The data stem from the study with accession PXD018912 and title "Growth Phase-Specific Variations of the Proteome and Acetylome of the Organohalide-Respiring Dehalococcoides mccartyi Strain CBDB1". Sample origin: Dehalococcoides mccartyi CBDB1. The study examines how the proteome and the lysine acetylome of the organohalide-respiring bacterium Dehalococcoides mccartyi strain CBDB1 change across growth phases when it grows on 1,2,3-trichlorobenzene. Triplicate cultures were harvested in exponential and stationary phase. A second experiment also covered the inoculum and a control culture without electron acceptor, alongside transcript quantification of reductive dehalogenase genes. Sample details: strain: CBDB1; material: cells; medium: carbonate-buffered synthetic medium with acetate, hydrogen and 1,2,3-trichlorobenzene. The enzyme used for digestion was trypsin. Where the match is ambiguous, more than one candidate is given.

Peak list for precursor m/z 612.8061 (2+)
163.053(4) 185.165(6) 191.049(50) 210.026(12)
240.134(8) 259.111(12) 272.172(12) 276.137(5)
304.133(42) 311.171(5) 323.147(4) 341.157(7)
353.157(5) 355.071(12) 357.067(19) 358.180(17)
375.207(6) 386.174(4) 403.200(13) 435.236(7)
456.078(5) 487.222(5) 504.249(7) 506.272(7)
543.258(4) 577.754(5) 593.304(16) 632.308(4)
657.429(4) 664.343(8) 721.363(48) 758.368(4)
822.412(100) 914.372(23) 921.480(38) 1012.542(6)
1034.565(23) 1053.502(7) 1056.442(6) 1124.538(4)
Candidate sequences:
1. [+43.0058]-M[+15.9949]IVTGASAYPR: 90%
Chemical formula: C52H85N15O17S | Error: +0.6 ppm | Matched intensity: 70% | Source protein: Serine hydroxymethyltransferase (glyA, Q3ZZG3) | Species: Dehalococcoides mccartyi
Peak annotations:
- y8, 822.412
- b1, 191.049
- y7, 721.363
- b2, 304.133
- y9, 921.480
- y10, 1034.565
- y5, 593.304
- b3, 403.200
- y2, 272.172
- b2-CH4SO, 240.134
- y6, 664.343
- y3, 435.236
- b4, 504.249
- y4, 506.272
- a3, 375.207
- a2, 276.137
- a1, 163.053
- b5-H2O, 543.258
- b6, 632.308